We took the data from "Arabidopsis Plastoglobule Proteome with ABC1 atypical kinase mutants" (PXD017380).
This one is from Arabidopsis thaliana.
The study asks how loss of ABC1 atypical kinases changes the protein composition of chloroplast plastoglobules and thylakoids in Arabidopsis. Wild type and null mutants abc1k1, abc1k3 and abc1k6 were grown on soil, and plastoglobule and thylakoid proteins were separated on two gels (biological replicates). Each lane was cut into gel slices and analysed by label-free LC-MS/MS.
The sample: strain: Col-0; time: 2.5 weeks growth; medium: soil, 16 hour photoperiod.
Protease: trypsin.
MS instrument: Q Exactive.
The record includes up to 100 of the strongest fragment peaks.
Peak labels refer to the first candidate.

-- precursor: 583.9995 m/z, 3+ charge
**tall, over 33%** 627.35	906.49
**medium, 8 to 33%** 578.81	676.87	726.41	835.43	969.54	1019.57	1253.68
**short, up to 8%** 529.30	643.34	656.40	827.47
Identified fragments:
* 835.43 = y7
* 906.49 = y8 +A
* 1019.57 = y9 +I
* 578.81 = y10++ +H
* 1253.68 = y11 +P
* 627.35 = y11++
* 676.87 = y12++ +V
* 726.41 = y13++ +V
* 827.47 = b8-NH3
Top candidate: NAIVVPHIASASKWTR, high, 90%
Mods: none | Formula: C79H128N24O21 | Calculated mass: 1748.9686 Da | Precursor error: +4.6 ppm | Intensity explained: 89% | Backbone bonds with an ion: 7 of 15 | Neutral mass: 1748.977 Da